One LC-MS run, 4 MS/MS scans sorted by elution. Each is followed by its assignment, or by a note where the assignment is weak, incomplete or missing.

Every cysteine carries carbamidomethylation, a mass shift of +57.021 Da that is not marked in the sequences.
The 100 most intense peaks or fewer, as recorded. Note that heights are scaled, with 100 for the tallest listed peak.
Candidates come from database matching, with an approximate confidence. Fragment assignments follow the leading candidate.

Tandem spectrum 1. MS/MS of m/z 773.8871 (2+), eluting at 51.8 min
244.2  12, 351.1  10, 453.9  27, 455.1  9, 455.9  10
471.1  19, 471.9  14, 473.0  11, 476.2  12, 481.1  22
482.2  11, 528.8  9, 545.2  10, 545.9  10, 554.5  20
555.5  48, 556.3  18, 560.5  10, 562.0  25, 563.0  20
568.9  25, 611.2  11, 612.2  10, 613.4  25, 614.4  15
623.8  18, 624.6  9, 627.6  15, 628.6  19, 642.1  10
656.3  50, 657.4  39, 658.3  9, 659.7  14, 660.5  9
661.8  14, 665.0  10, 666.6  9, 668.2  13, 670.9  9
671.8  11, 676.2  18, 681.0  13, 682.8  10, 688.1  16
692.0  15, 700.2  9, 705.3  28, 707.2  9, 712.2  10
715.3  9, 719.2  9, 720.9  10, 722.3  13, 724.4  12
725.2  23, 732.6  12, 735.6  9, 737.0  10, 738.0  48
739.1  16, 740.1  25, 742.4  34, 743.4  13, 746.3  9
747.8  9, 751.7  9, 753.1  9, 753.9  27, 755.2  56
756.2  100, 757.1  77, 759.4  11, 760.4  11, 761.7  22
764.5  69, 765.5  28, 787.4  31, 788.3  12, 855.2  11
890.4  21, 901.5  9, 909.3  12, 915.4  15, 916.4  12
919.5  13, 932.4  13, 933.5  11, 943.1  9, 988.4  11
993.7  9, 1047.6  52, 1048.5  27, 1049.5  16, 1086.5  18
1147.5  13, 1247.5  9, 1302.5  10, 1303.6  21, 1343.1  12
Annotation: 244.2 -> y2 +PK; 656.3 -> y6; 787.4 -> y7 +M; 1047.6 -> y9 +EM; 1247.5 -> y11 +TV; 759.4 -> b7; 890.4 -> b8 +M; 1086.5 -> b10 +PV; 1302.5 -> b12 +TD; 611.2 -> b6-NH3; 742.4 -> b7-NH3; 764.5 -> precursor-H2O²⁺; 743.4 -> b7-NH3 M+1; 788.3 -> y7 M+1; 1048.5 -> y9 M+1
Possible sequences:
  LNATVEMMPVTDPK isolated at M+1 0.99

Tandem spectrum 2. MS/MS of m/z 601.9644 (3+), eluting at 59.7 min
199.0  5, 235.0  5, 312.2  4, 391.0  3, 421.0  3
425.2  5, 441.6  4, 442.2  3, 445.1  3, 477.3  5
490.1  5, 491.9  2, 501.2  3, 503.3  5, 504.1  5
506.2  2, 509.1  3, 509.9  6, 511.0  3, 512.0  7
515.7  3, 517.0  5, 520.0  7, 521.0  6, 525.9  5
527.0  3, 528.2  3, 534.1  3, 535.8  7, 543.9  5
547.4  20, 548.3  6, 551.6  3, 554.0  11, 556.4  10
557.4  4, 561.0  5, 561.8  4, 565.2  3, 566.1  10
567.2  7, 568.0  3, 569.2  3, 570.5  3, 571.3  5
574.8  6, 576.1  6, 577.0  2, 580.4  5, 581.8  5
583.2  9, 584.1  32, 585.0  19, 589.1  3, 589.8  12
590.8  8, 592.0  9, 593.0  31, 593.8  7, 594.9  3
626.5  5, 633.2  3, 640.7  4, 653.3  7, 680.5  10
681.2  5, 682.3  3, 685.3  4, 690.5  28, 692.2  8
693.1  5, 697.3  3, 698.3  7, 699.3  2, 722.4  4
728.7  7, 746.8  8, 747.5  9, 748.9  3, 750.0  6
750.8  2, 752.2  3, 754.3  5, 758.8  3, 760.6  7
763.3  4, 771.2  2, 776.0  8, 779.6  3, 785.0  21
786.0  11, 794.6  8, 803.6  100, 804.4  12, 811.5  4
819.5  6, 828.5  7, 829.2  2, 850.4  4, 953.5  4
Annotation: 235.0 -> y2 +SE; 763.3 -> y8; 850.4 -> y9 +S; 811.5 -> b7; 953.5 -> b9 +AA; 556.4 -> b11²⁺ +SA; 785.0 -> b16²⁺; 547.4 -> b11-H2O²⁺; 776.0 -> b16-H2O²⁺
Possible sequences:
  LQQQELAAASASADALSE isolated at M+1 0.85

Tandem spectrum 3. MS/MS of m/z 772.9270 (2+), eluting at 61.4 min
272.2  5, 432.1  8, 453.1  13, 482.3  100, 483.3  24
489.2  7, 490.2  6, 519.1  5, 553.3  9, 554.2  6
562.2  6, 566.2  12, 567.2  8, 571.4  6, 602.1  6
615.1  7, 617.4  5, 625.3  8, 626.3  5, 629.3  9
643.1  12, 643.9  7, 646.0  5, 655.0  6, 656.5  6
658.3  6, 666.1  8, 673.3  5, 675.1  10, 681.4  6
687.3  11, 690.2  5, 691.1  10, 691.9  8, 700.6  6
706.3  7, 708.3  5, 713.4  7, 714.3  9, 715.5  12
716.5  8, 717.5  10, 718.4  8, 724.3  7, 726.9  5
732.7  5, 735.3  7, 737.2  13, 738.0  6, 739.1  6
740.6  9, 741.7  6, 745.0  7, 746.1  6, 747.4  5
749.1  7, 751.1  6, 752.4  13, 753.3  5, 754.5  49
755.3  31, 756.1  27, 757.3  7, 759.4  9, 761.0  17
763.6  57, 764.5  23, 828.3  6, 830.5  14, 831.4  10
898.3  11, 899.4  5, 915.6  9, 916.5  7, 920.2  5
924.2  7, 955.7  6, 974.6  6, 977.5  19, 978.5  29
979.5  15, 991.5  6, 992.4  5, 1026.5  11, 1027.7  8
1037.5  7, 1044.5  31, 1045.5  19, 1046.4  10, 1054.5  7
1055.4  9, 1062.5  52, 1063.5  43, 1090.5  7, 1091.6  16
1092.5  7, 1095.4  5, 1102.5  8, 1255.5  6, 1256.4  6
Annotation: 482.3 -> y4; 553.3 -> y5 +A; 915.6 -> y9; 629.3 -> b6; 991.5 -> b10; 1062.5 -> b11 +A; 1044.5 -> b11-H2O; 763.6 -> precursor-H2O²⁺; 483.3 -> y4 M+1; 1045.5 -> b11-H2O M+1; 1063.5 -> b11 M+1
Possible sequences:
  VEVTTVFGSAAPPLR isolated at M+1 0.40

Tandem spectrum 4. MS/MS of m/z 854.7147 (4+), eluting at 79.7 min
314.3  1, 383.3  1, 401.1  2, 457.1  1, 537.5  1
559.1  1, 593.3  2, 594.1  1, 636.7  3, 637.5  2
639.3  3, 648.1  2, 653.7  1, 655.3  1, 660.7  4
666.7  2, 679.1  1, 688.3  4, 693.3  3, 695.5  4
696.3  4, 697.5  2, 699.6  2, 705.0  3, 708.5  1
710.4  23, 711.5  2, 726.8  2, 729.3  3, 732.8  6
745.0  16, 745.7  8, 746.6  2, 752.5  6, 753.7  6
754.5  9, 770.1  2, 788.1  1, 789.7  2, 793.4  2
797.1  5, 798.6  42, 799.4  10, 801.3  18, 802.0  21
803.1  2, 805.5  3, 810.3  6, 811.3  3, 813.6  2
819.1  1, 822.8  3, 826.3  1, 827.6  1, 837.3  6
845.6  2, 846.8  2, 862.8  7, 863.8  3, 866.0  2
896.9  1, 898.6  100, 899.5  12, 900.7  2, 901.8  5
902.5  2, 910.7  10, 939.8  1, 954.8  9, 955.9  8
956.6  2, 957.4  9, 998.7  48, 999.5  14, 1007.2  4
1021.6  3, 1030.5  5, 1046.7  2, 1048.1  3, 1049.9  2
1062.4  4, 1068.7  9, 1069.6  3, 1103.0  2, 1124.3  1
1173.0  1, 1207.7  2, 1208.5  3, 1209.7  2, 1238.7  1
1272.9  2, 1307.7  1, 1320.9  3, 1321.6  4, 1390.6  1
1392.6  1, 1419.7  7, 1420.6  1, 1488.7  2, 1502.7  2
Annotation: 688.3 -> y7; 957.4 -> y10 +PTA; 798.6 -> y16²⁺; 898.6 -> y18²⁺ +AE; 998.7 -> y20²⁺ +SI; 1048.1 -> y21²⁺ +V; 1068.7 -> y32³⁺; 1207.7 -> b12; 1419.7 -> b14 +LV; 710.4 -> b14²⁺; 910.7 -> b18²⁺; 745.0 -> b15-H2O²⁺; 1420.6 -> b14 M+1
Possible sequences:
  IVLAASGVDHDELVSIAEPLLSDIPTATGTGKPK isolated at M+1 0.99

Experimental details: The enzyme used for digestion was trypsin. Peptide fragmentation: CID. MS2 resolution: low (0.5 m/z tolerance).